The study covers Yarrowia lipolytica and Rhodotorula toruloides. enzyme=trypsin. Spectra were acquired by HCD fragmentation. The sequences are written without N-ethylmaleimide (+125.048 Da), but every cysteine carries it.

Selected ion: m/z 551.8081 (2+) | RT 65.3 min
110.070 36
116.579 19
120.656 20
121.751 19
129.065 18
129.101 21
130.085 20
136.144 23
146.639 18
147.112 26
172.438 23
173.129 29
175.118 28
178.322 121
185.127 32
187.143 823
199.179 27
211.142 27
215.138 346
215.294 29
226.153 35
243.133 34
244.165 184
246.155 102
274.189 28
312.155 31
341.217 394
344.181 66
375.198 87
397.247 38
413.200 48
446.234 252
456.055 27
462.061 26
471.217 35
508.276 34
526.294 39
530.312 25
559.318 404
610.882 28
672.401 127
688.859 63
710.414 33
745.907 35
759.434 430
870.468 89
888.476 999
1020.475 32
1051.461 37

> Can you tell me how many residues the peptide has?
10 residues long.

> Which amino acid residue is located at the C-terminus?
Arginine [R].

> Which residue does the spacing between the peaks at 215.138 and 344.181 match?
The difference is 129.043, which corresponds to glutamate (E), residue mass 129.043.

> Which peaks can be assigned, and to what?
y1+ +R at 175.118 | y2+ +A at 246.155 | y3+ +E at 375.198 | y4+ +A at 446.234 | y5+ +L at 559.318 | y6+ +L at 672.401 | y7+ +S at 759.434 | y8+ +E at 888.476 | b2+ +TL at 215.138 | b3+ +E at 344.181 | y8-H2O+ at 870.468 | b4-H2O+ at 413.200 | a2+ at 187.143 | int LA at 185.127 | int LE at 243.133

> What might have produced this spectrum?
TLESLLAEAR (prob. 99%)